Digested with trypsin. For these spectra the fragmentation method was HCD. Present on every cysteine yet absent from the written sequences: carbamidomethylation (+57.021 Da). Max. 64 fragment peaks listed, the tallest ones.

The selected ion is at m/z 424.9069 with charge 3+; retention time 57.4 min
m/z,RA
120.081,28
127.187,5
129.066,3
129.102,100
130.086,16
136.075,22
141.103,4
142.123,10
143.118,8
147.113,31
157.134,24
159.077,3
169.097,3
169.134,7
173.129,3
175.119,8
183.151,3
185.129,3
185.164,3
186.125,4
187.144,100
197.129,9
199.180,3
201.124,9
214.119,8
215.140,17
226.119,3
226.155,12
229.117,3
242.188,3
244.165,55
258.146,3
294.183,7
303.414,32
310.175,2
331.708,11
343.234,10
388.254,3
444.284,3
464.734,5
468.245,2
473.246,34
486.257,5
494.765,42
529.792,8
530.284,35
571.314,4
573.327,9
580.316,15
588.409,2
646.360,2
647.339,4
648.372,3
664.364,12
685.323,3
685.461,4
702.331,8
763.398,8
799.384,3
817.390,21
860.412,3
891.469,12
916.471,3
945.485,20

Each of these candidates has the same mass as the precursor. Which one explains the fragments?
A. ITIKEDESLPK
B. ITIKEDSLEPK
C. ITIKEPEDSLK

A, namely ITIKEDESLPK.

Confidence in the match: secure, 99%
What each peak is:
| m/z | ion |
|---|---|
| 129.102 | y1-H2O |
| 130.086 | y1-NH3 |
| 147.113 | y1 |
| 173.129 | internal-SL-CO |
| 187.144 | a2 |
| 197.129 | b2-H2O |
| 201.124 | internal-SL |
| 215.140 | b2 |
| 226.155 | y2-H2O |
| 242.188 | internal-IK |
| 244.165 | y2 |
| 258.146 | internal-KE |
| 343.234 | internal-TIK |
| 444.284 | y4 |
| 464.734 | y8-NH3++ |
| 473.246 | y8++ |
| 486.257 | internal-IKED |
| 529.792 | y9++ |
| 571.314 | y10-H2O++ |
| 573.327 | y5 |
| 580.316 | y10++ |
| 799.384 | y7-H2O |
| 817.390 | y7 |
| 916.471 | b8 |
| 945.485 | y8 |